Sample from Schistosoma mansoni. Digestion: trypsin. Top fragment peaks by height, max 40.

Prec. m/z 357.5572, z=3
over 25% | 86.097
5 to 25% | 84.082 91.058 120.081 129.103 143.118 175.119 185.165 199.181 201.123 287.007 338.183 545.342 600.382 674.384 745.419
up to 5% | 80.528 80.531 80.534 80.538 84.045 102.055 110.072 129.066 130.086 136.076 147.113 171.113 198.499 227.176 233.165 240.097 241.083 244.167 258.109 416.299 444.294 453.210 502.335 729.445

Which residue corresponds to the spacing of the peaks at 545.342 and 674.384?
The observed gap, 129.042, agrees with the residue mass of glutamate (E), 129.043.

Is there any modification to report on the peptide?
No reportable modification.

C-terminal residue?
R, arginine.

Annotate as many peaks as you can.
mz,ion
175.119,y1 +R
416.299,y3 +LK
545.342,y4 +E
674.384,y5 +E
745.419,y6 +A
227.176,b2 +LL
199.181,a2
143.118,internal-VA-CO
171.113,internal-VA
84.045,imm. E-H2O
84.082,imm. K-NH3
86.097,imm. L/I
102.055,imm. E

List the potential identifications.
LLVAEELKR - near certain, 99%

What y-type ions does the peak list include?
y1, y3, y4, y5 and y6.

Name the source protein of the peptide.
ADP-ribosylation factor-like protein 5B (G4LXZ4), residues 109 to 117; number of other genes with the same peptide: 1.

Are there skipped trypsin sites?
1, after K8.